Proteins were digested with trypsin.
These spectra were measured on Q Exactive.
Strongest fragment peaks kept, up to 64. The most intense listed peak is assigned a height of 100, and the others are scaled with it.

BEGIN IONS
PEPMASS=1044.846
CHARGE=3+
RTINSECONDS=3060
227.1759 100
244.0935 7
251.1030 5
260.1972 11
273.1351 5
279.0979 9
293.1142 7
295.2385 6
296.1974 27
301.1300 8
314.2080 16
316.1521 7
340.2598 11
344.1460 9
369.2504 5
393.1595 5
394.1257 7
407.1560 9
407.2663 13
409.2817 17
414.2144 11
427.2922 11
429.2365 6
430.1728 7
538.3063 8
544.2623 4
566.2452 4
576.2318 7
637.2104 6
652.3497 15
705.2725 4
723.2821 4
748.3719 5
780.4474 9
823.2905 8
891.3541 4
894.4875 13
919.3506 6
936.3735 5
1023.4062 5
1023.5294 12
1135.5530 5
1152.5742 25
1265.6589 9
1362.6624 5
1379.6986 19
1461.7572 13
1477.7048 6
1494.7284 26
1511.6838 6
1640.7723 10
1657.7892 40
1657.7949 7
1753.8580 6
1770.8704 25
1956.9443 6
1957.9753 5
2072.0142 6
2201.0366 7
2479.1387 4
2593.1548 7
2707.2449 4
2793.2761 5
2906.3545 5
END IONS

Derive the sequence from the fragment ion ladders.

Precursor at m/z 1044.846 and 3+, hence neutral mass 3131.516 Da.

y ladder from the C-terminus, baseline water + proton = 19.018:
y2 260.1972: +241.1794 = a gap that fits K + L/I (order open)
y3 407.2663: +147.0691 = F
y4 538.3063: +131.0400 = M
y5 652.3497: +114.0434 = N
y6 780.4474: +128.0977 = K
y7 894.4875: +114.0401 = N
y8 1023.5294: +129.0419 = E
y9 1152.5742: +129.0448 = E
y10 1265.6589: +113.0847 = L/I
y11 1379.6986: +114.0397 = N
y12 1494.7284: +115.0298 = D
y13 1657.7892: +163.0608 = Y
y14 1770.8704: +113.0812 = L/I
y15 1956.9443: +186.0739 = W
y ion 2593.1548: +636.2105 = an open gap
y ion 2793.2761: +200.1213 = a gap that fits L/I + S, or T + V (order open)
y ion 2906.3545: +113.0784 = L/I
From the final y ion to the whole peptide (MH+): 226.17 = a mass that would fit L/I + L/I

b series, read from the N-terminus, beginning at a proton (1.007):
b2 227.1759: +226.1686 = a mass that would fit L/I + L/I
b3 340.2598: +113.0839 = L/I
b4 427.2922: +87.0324 = S
b ion 1362.6624: +935.3702 = an open gap

Given the precursor mass, the b ion at 427.2922 and the y ion at 2593.1548 break bonds that are 113.08 apart: L/I

The steps fix [gap 226.1686]LSL[gap 636.2105]WLYDNLEENKNMF[gap 241.1794], where a mass stands for residues that they leave open. Any L could be I.

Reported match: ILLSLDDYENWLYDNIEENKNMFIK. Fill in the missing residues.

- IL: calculated 226.168, observed 226.1686
- DDYEN: calculated 636.203, observed 636.2105
- IK: calculated 241.179, observed 241.1794
Its calculated mass is 3131.516 Da, and the precursor gives 3131.516.

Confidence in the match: 99%
Peaks accounted for: b2 = 227.1759, int EN = 244.0935, int DY-CO = 251.1030, y2 = 260.1972, int NW-CO = 273.1351, int DY = 279.0979, int YE = 293.1142, int LLS-H2O = 296.1974, int NW = 301.1300, int LLS = 314.2080, int SLD = 316.1521, b3 = 340.2598, int LDD = 344.1460, int NMF = 393.1595, int DDY = 394.1257, int YEN = 407.1560, y3 = 407.2663, b4-H2O = 409.2817, int NWL = 414.2144, b4 = 427.2922, int LSLD = 429.2365, int ENW = 430.1728, y4 = 538.3063, y5 = 652.3497, y6 = 780.4474, y7 = 894.4875, y8 = 1023.5294, y9-NH3 = 1135.5530, y9 = 1152.5742, y10 = 1265.6589, b11 = 1362.6624, y11 = 1379.6986, y12-NH3 = 1477.7048, y12 = 1494.7284, y13-NH3 = 1640.7723, y13 = 1657.7892, y14 = 1770.8704, y15 = 1956.9443, y20 = 2593.1548, y22 = 2793.2761, y23 = 2906.3545